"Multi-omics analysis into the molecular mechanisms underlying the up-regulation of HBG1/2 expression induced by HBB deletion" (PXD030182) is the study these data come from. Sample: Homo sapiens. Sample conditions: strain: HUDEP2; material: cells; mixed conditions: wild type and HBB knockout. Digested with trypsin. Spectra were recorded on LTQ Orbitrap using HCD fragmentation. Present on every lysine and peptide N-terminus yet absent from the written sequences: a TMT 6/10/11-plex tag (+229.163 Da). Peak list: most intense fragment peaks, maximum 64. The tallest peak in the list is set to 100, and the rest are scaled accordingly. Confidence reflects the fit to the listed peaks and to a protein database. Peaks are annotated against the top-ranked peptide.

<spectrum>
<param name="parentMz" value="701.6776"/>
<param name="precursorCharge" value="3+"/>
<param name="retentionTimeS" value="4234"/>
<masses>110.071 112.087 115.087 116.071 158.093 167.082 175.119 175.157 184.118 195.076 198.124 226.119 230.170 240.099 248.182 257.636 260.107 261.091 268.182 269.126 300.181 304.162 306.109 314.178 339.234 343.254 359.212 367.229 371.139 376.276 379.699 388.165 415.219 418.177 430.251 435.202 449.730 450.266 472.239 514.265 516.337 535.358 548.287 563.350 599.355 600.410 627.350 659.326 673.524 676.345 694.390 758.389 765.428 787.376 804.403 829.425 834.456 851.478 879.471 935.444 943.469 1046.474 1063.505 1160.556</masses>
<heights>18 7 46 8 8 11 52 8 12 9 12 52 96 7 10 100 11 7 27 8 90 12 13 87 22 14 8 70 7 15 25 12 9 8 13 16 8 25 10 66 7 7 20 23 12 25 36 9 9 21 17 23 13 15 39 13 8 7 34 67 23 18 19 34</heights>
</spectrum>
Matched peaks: 175.119 = y1+ +R; 304.162 = y2+ +E; 435.202 = y3+ +M; 548.287 = y4+ +L; 676.345 = y5+ +Q; 804.403 = y6+ +Q; 935.444 = y7+ +M; 1063.505 = y8+ +Q; 1160.556 = y9+ +P; 367.229 = b1+ +H; 184.118 = b1++; 514.265 = b2+ +M[+15.9949]; 257.636 = b2++; 627.350 = b3+ +I; 314.178 = b3++; 758.389 = b4+ +M; 379.699 = b4++; 829.425 = b5+ +A; 415.219 = b5++; 943.469 = b6+ +N; 472.239 = b6++; 158.093 = y1-NH3+; 418.177 = y3-NH3+; 787.376 = y6-NH3+; 1046.474 = y8-NH3+; 450.266 = b2-CH4SO+; 563.350 = b3-CH4SO+; 694.390 = b4-CH4SO+; 765.428 = b5-CH4SO+; 879.471 = b6-CH4SO+; 339.234 = a1+; 599.355 = a3+; 198.124 = internal-PQ-CO; 226.119 = internal-PQ; 260.107 = internal-QM; 261.091 = internal-ME; 388.165 = internal-QMQ; 110.071 = Imm-H; 112.087 = Imm-R-NH3; 230.170 = intact tag
Peptide: HM[+15.9949]IMANPQMQQLMER
Conf.: secure
Other contenders: none
PTMs: oxidation on M2; Elemental formula: C84[13C]4H148N25[15N]O25S4; Theoretical neutral mass: 2102.0096 Da; Organism: Homo sapiens; Neutral mass: 2102.011 Da